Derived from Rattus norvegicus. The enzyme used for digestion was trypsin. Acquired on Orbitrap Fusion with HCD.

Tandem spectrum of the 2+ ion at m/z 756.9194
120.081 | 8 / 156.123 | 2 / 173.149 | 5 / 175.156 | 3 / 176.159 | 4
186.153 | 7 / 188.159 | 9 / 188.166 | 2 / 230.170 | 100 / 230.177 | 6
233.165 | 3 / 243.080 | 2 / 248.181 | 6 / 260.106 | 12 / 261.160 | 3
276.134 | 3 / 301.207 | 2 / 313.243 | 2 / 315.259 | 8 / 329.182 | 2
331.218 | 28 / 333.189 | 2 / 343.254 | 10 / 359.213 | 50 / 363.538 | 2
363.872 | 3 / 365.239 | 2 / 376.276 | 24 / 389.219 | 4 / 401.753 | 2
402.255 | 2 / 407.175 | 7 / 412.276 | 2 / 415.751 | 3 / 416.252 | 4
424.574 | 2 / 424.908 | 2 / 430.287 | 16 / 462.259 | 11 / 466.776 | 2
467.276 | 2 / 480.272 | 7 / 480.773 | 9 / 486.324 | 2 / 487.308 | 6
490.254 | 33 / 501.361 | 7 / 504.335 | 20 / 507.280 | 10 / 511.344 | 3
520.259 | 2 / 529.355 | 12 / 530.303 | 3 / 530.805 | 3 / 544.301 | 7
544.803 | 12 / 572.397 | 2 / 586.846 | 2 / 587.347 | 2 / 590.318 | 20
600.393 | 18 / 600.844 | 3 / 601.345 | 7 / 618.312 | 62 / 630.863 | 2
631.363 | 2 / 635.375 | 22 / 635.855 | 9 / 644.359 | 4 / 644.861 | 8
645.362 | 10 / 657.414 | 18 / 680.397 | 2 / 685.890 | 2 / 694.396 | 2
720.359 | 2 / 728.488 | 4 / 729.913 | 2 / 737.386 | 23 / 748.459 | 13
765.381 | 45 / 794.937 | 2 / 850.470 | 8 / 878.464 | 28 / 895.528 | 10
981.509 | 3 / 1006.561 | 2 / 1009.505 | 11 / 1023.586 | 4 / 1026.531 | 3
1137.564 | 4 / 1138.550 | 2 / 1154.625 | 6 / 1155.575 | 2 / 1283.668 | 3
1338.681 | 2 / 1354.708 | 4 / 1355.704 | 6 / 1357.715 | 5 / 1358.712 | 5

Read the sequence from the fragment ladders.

Converting the precursor at m/z 756.9194 (2+) to neutral mass gives 1511.824 Da.

With water plus a proton (19.018) as the starting point, the y ladder from the C-terminus reads:
y1 376.276: +357.258 = K(+229.16)
y2 504.335: +128.059 = Q
y3 635.375: +131.040 = M
y4 748.459: +113.084 = L/I
y5 895.528: +147.069 = F
y6 1023.586: +128.058 = Q
y7 1154.625: +131.039 = M
Gap from the last y ion to MH+: 358.21 = E with the terminal +229.16

Take a proton (1.007) as the start and read the b series from the N-terminus:
b1 359.213: +358.206 = E with the terminal +229.16
b2 490.254: +131.041 = M
b3 618.312: +128.058 = Q
b4 765.381: +147.069 = F
b5 878.464: +113.083 = L/I
b6 1009.505: +131.041 = M
b7 1137.564: +128.059 = Q
From the final b ion to the whole peptide (MH+ minus water): 357.26 = K(+229.16)

So the match is (+229.16)-EMQFLMQK(+229.16), and its mass works out to 1511.825 Da. Telling L from I takes more than these masses.

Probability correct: 99%
Ion assignments: F immonium (120.081) | whole tag (230.170) | internal FL-28 (233.165) | internal MQ (260.106) | internal FL (261.160) | internal QF (276.134) | a1 (331.218) | b1 (359.213) | y1 (376.276) | internal QFL (389.219) | internal MQF (407.175) | a2 (462.259) | y2-18 (486.324) | y2-17 (487.308) | b2 (490.254) | y2 (504.335) | internal MQFL (520.259) | a3 (590.318) | b3 (618.312) | y3 (635.375) | a4 (737.386) | y4 (748.459) | b4 (765.381) | a5 (850.470) | b5 (878.464) | y5 (895.528) | a6 (981.509) | y6-17 (1006.561) | b6 (1009.505) | y6 (1023.586) | b7 (1137.564) | y7 (1154.625)